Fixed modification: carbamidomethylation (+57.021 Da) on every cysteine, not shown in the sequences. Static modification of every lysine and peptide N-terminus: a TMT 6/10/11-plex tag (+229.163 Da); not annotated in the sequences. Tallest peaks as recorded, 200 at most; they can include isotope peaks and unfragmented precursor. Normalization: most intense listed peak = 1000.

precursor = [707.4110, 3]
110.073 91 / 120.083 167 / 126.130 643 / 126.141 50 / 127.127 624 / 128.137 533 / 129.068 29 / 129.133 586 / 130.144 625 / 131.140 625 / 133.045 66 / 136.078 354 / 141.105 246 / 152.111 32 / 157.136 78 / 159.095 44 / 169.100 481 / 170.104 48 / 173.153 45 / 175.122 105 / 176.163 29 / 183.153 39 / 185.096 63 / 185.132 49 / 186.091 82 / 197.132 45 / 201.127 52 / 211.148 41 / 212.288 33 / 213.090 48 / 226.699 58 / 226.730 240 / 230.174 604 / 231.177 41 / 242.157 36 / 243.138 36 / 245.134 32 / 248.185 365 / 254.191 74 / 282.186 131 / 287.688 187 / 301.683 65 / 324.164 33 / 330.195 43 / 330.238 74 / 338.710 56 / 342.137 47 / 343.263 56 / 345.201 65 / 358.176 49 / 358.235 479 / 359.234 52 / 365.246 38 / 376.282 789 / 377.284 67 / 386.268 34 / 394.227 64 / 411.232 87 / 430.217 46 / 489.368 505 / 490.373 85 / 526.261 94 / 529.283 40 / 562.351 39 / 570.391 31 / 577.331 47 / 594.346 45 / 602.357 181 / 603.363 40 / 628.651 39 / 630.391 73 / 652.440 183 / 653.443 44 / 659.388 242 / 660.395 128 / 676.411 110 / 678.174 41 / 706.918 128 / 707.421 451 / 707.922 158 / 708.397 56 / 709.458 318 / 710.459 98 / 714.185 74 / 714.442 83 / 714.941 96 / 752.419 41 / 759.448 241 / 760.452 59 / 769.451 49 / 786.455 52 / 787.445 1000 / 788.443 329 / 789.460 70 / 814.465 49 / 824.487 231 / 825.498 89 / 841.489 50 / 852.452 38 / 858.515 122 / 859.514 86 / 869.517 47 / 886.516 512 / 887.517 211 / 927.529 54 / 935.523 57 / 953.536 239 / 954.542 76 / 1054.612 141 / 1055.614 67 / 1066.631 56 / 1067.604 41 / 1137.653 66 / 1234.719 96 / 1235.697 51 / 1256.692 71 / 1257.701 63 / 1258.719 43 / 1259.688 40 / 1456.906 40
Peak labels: {"376.28": "y1 +K", "489.37": "y2 +L", "652.44": "y3 +Y", "709.46": "y4 +G", "824.49": "y5 +D", "953.54": "y6 +E", "1066.63": "y7 +I", "1137.65": "y8 +A", "1234.72": "y9 +P", "358.24": "b1 +Q", "602.36": "b3 +PF", "659.39": "b4 +G", "787.45": "b5 +Q", "886.52": "b6 +V", "1054.61": "b8 +PA", "935.52": "y6-H2O", "330.24": "a1", "759.45": "a5", "858.52": "a6", "707.42": "prec 3+", "141.11": "internal PA-CO", "157.14": "internal AI-CO", "169.10": "internal PA", "185.13": "internal AI", "186.09": "internal GQ", "197.13": "internal VP", "243.14": "internal IE", "245.13": "internal PF", "282.19": "internal PAI", "411.23": "internal PAIE", "430.22": "internal PFGQ", "526.26": "internal PAIED", "529.28": "internal PFGQV", "120.08": "immonium F", "136.08": "immonium Y", "230.17": "tag ion", "126.13": "reporter", "127.13": "reporter", "128.14": "reporter", "129.13": "reporter", "130.14": "reporter", "131.14": "reporter", "170.10": "internal PA iso1", "231.18": "tag ion iso1", "359.23": "b1 iso1", "377.28": "y1 iso1", "490.37": "y2 iso1", "603.36": "b3 iso1", "653.44": "y3 iso1", "660.40": "b4 iso1", "710.46": "y4 iso1", "760.45": "a5 iso1", "788.44": "b5 iso1", "825.50": "y5 iso1", "859.51": "a6 iso1", "887.52": "b6 iso1", "954.54": "y6 iso1", "1055.61": "b8 iso1"}
Ranking:
- QPFGQVPAIEDGYLK | 99%
Formula: C93[13C]8H156N20[15N]2O27 | Precursor error: +18.5 ppm | Explained intensity: 77% | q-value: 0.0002 | Neutral mass: 2119.211 Da | Stretches of unproven order: P2-F3

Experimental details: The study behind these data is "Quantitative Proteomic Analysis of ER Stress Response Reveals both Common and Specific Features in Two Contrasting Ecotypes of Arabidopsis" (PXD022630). The analysed material came from Arabidopsis thaliana. The study compares the proteome response to endoplasmic reticulum stress, induced by tunicamycin, in seedlings of two Arabidopsis ecotypes (Col and Ler) differing in stress sensitivity, with a bzip28 bzip60 double mutant in the Col background as a further control. Untreated and treated seedlings were analysed in three biological replicates using TMT isobaric labelling, so each run holds a mix of conditions. Sample conditions: material: whole seedlings. Enzyme: trypsin. Fragmentation: HCD; instrument: Q Exactive.